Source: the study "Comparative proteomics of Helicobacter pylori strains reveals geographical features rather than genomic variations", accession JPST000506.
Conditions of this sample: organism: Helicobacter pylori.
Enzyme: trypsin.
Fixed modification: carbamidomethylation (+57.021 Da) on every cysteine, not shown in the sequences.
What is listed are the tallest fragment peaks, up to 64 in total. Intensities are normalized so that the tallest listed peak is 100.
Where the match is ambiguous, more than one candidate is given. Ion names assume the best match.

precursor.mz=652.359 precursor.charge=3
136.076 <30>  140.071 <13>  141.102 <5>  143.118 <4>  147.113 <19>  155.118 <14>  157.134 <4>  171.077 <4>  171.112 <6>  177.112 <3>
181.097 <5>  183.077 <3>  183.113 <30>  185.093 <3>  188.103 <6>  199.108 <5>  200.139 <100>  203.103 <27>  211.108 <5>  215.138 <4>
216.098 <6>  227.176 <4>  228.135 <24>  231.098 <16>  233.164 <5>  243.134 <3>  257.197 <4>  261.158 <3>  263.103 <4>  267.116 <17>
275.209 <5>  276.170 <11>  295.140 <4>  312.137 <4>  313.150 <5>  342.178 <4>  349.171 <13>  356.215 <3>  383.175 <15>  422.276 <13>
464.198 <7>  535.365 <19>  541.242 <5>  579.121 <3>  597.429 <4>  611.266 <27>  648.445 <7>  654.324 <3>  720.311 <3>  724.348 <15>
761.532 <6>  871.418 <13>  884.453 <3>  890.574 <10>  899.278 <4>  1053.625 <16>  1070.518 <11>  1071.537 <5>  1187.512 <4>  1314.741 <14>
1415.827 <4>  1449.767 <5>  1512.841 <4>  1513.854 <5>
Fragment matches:
y(1): 147.113
y(2): 275.209
y(3): 422.276
y(4): 535.365
y(5): 648.445
y(6): 761.532
y(7): 890.574
y(8): 1053.625
y(10): 1314.741
y(12): 1512.841
b(2): 228.135
b(3): 342.178
y(2)-H2O: 257.197
b(2)-NH3: 211.108
a(2): 200.139
int(TP-CO): 171.112
int(TP-H2O): 181.097
int(NT-CO): 188.103
int(TP): 199.108
int(EL-CO): 215.138
int(NT): 216.098
int(LI): 227.176
int(LF-CO): 233.164
int(EL): 243.134
int(LF): 261.158
int(FK): 276.170
int(NTP-H2O): 295.140
int(NTP): 313.150
imm Y: 136.076
y(12) iso1: 1513.854
Suggested sequence: NLNTPTNFYELILFKK (confidence 0.99)
Modifications: none
Formula: C93H143N21O25
Backbone bonds with an ion: 12 of 15
Measured neutral mass: 1954.055 Da